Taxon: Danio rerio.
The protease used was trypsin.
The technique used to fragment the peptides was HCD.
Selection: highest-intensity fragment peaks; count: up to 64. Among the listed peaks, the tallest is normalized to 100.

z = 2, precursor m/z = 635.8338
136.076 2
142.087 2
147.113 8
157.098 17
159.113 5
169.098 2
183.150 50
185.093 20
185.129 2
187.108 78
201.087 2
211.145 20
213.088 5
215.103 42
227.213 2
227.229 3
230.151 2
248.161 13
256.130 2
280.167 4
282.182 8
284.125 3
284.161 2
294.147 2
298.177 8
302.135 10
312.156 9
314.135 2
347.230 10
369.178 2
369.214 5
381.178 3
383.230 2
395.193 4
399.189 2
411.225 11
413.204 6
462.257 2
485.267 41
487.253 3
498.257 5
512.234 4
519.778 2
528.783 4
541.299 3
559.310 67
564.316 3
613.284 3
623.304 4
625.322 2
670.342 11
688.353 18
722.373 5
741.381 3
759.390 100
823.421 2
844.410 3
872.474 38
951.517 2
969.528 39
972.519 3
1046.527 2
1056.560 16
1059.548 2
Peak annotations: 147.113 -> y1, 157.098 -> SP-CO internal, 183.150 -> PI-CO internal, 185.093 -> SP internal, 185.129 -> IA internal, 187.108 -> a2, 201.087 -> AE internal, 211.145 -> PI internal, 213.088 -> PD internal, 215.103 -> b2, 230.151 -> y2-H2O, 248.161 -> y2, 280.167 -> SPI-H2O internal, 282.182 -> PIA internal, 284.125 -> b3-H2O, 284.161 -> VSP internal, 298.177 -> SPI internal, 302.135 -> b3, 312.156 -> PDV internal, 347.230 -> y3, 369.214 -> SPIA internal, 381.178 -> b4-H2O, 399.189 -> b4, 411.225 -> PIAE internal, 413.204 -> PDVT internal, 462.257 -> y4, 485.267 -> y9 2+, 519.778 -> y10-H2O 2+, 528.783 -> y10 2+, 541.299 -> y5-H2O, 559.310 -> y5, 623.304 -> PIAEPD internal, 670.342 -> y6-H2O, 688.353 -> y6, 741.381 -> y7-H2O, 759.390 -> y7, 872.474 -> y8, 951.517 -> y9-H2O, 969.528 -> y9, 1056.560 -> y10
Best match: DVSPIAEPDVTK [99%]
Chemical formula: C55H91N13O21
Precursor error: +6.1 ppm
Matched intensity: 91%
Backbone bonds with an ion: 10 of 11
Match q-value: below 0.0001
Measured neutral mass: 1269.653 Da